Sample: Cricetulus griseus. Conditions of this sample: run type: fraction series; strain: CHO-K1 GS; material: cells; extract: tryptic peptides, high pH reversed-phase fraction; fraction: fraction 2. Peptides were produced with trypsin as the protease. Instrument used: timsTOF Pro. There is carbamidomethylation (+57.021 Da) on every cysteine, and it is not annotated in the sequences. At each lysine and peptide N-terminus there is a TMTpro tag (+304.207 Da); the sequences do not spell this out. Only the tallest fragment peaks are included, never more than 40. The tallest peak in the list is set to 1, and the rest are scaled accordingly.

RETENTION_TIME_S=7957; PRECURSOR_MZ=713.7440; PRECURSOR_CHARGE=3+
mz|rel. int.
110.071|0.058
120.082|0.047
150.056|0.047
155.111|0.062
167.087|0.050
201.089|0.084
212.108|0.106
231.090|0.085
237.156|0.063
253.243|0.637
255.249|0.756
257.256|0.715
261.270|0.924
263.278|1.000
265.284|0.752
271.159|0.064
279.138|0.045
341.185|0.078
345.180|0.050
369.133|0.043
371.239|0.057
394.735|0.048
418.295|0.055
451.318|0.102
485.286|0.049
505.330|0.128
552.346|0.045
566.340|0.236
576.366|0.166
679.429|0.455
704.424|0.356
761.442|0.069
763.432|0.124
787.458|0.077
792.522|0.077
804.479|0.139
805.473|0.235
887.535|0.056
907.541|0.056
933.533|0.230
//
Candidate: LSAQTQVAEDILDK, 99%
Precursor error: +1.0 ppm | Cleavages seen: 11 of 13 | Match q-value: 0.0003 | Measured neutral mass: 2138.210 Da | Residues the ladder does not order: V7-E9
Matched peaks: 451.32 [y1], 566.34 [y2], 679.43 [y3], 792.52 [y4], 907.54 [y5], 418.30 [b1], 505.33 [b2], 576.37 [b3], 704.42 [b4], 805.47 [b5], 933.53 [b6], 787.46 [b5-18]